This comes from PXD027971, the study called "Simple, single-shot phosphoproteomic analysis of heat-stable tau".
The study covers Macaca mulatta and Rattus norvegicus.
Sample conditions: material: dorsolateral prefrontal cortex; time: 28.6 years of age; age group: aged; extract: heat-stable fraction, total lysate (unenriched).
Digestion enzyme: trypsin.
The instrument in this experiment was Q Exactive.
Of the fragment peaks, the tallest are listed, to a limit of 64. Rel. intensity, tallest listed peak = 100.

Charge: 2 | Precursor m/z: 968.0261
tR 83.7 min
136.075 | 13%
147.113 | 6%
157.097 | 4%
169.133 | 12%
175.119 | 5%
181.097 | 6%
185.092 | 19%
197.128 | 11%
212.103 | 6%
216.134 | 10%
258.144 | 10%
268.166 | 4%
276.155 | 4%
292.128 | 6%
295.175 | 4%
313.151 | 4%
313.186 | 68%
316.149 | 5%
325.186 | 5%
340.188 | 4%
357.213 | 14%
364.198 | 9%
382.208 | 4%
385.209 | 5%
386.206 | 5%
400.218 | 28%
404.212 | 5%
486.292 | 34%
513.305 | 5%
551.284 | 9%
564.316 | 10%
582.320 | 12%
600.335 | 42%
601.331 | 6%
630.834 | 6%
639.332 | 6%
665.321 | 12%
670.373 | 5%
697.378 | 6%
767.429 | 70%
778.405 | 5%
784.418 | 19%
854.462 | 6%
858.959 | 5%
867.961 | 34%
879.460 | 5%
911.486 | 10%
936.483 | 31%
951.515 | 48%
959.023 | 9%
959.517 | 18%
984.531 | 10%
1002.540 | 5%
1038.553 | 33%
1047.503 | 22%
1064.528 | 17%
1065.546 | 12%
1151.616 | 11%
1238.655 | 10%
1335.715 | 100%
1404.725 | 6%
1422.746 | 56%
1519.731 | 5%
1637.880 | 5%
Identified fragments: y1 = 147.113, y2 = 276.155, y4 = 486.292, y6 = 670.373, y7 = 767.429, y8 = 854.462, y9 = 951.515, y10 = 1038.553, y11 = 1151.616, y12 = 1238.655, y13 = 1335.715, y14 = 1422.746, y16 = 1637.880, y17(2+) = 867.961, y18(2+) = 911.486, b4 = 385.209, b5 = 513.305, b6 = 600.335, b7 = 697.378, b8 = 784.418, b10 = 984.531, y2-18 = 258.144, y14-18 = 1404.725, y17-18(2+) = 858.959, b6-18 = 582.320, a4 = 357.213, parent-18(2+) = 959.023, parent-17(2+) = 959.517, SP-28 internal = 157.097, SP internal = 185.092, SK internal = 216.134, PSK-18 internal = 295.175, PSK internal = 313.186, PLE internal = 340.188, SPSK internal = 400.218
Possible peptides:
- LSPSKSPSLSPSPPSPLEK - 0.99
PTMs: none
Chemical formula: C86H143N21O29
Monoisotopic mass: 1934.0361 Da
Mass error: +0.8 ppm
Intensity explained: 74%
Cleavages seen: 16 of 18
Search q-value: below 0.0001
Residues the ladder does not order: P14-S15, P16-L17